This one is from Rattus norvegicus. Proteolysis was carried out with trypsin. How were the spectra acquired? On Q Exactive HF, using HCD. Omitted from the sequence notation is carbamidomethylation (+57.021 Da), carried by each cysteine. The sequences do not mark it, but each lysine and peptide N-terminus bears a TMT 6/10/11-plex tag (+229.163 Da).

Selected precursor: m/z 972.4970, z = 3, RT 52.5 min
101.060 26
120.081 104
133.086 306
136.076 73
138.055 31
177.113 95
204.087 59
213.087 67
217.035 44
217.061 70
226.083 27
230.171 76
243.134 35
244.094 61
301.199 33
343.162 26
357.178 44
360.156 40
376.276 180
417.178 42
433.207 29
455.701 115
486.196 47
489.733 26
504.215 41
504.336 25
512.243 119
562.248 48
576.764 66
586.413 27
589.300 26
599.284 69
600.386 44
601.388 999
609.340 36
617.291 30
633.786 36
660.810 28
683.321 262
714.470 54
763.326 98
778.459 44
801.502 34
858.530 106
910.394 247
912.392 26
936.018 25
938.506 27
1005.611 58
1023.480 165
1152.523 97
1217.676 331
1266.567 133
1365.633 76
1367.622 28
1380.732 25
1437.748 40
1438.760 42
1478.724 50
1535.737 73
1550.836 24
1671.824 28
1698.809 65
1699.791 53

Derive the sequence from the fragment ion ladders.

For precursor m/z 972.4970 and charge 3+: neutral mass 2914.469 Da.

y series, C-terminal end first, starting from the mass of water plus a proton (19.018):
y1 376.276: +357.258 = K(+229.16)
y2 504.336: +128.060 = Q
y3 601.388: +97.052 = P
y4 714.470: +113.082 = L/I
y5 801.502: +87.032 = S
y6 858.530: +57.028 = G
y(n) 1217.676: +359.146 = a stretch of undetermined residues
y(n) 1380.732: +163.056 = Y
y(n) 1437.748: +57.016 = G
y(n) 1550.836: +113.088 = L/I
The gap from the last y ion to the whole peptide (MH+) is 1364.64, which corresponds to a stretch of undetermined residues

Beginning at a proton (1.007), read the b ions from the N-terminus:
b(n) 562.248: +561.241 = a stretch of undetermined residues
b(n) 763.326: +201.078 = possibly N + S (order not shown)
b(n) 910.394: +147.068 = F
b(n) 1023.480: +113.086 = L/I
b(n) 1152.523: +129.043 = E
b(n) 1266.567: +114.044 = N
b(n) 1365.633: +99.066 = V
b(n) 1478.724: +113.091 = L/I
b(n) 1535.737: +57.013 = G
b(n) 1698.809: +163.072 = Y

Reading, N- to C-terminus: [561.241][201.078]FLENVLGY[359.146]GSLPQK (unresolved stretches are given as masses). Leu and Ile weigh the same, so both are written L.

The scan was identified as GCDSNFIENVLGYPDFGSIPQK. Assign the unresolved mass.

Gap 561.241 -> (+229.16)-GC(+57.02)D (561.242)
Gap 201.078 -> SN (201.075)
Gap 359.146 -> PDF (359.148)
The whole peptide comes to 2914.458 Da, against 2914.469 measured.

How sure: 99%
Fragment assignments: 601.39 -> y3; 1217.68 -> y9; 910.39 -> b6; 376.28 -> y1; 1023.48 -> b7; 1266.57 -> b9; 858.53 -> y6; 120.08 -> immonium F; 763.33 -> b5; 1152.52 -> b8; 1365.63 -> b10; 230.17 -> intact tag; 136.08 -> immonium Y; 1535.74 -> b12; 213.09 -> internal PD; 1698.81 -> b13; 244.09 -> internal EN; 714.47 -> y4; 1478.72 -> b11; 562.25 -> b3; 357.18 -> internal IEN; 1438.76 -> y11 isotope; 417.18 -> internal PDFG; 360.16 -> internal PDF; 1437.75 -> y11; 609.34 -> y9 2+; 243.13 -> internal IE; 801.50 -> y5; 301.20 -> y3 2+; 617.29 -> internal PDFGSI; 226.08 -> internal EN-H2O; 343.16 -> internal ENV; 504.34 -> y2; 1380.73 -> y10; 1550.84 -> y12